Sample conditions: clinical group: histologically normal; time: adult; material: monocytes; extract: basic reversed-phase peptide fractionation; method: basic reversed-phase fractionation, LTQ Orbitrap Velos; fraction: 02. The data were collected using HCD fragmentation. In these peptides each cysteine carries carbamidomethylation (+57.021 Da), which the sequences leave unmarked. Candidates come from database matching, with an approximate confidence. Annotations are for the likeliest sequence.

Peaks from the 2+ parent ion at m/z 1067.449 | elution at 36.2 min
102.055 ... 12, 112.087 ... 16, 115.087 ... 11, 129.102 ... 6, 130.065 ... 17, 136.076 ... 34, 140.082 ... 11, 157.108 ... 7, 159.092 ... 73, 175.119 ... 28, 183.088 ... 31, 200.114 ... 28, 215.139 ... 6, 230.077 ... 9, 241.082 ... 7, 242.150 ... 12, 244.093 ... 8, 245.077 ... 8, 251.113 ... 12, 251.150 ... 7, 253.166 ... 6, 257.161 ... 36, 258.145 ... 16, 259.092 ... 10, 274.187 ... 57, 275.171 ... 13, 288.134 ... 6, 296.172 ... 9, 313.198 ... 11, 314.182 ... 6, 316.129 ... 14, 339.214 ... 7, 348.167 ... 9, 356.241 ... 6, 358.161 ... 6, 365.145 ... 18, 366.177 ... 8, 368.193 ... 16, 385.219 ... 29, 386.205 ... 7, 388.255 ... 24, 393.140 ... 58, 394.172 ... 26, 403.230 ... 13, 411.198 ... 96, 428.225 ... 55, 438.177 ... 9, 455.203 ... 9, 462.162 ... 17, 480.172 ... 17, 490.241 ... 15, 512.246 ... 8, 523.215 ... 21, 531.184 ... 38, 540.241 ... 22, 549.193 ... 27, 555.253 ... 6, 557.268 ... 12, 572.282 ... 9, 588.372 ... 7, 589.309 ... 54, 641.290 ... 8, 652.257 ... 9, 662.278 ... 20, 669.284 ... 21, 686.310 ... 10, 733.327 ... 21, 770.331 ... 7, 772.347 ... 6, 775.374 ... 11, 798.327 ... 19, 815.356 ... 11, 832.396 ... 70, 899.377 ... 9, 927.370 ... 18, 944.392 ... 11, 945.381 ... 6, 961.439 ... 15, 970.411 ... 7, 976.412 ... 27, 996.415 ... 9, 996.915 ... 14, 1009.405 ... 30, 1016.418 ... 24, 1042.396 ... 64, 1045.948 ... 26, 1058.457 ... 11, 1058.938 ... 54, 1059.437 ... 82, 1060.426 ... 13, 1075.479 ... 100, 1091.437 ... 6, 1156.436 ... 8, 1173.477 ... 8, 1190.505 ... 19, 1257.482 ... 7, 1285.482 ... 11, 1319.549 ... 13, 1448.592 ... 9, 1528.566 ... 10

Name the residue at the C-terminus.
V, valine.

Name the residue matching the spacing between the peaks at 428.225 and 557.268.
Peak-to-peak difference 129.043; matches glutamate (E), residue mass 129.043.

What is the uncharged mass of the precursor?
The value is 2132.883 Da, the product of (m/z − 1.00728) and 2.

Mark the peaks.
y2 +RV (274.187), y3 +E (403.230), y4 +W (589.309), y6 +GE (775.374), y7 +G (832.396), y8 +E (961.439), y9 +N (1075.479), y10 +D (1190.505), y11 +E (1319.549), y12 +E (1448.592), b1 +(carb)-R (200.114), b2 +L (313.198), b3 +D (428.225), b4 +E (557.268), b5 +E (686.310), b6 +E (815.356), b7 +E (944.392), y2-NH3 (257.161), y3-H2O (385.219), y3-NH3 (386.205), y4-NH3 (572.282), b2-NH3 (296.172), b3-NH3 (411.198), b4-NH3 (540.241), b5-NH3 (669.284), b6-NH3 (798.327), b7-NH3 (927.370), b8-NH3 (1042.396), b9-NH3 (1156.436), b10-NH3 (1285.482), b13-NH3 (1528.566), p-NH3^2 (1058.938), internal-DN (230.077), internal-EE-H2O (241.082), internal-NE (244.093), internal-DE (245.077), internal-EE (259.092), internal-EW-CO (288.134), internal-EW (316.129), internal-LDE (358.161), imm(E) (102.055), imm(R-NH3) (112.087), imm(W) (159.092), p-NH3^2+i (1059.437)

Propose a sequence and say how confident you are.
(carb)-RLDEEEEDNEGGEWERV [very strong, 99%]

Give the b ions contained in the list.
b1, b2, b3, b4, b5, b6 and b7.

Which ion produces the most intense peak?
The annotation at m/z 1075.479 is y9, which stands for the last 9 residues (NEGGEWERV), charge 1+.

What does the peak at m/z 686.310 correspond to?
The annotation at m/z 686.310 is b5, which stands for the first 5 residues (RLDEE), charge 1+.

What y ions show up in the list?
y2, y3, y4, y6, y7, y8, y9, y10, y11 and y12.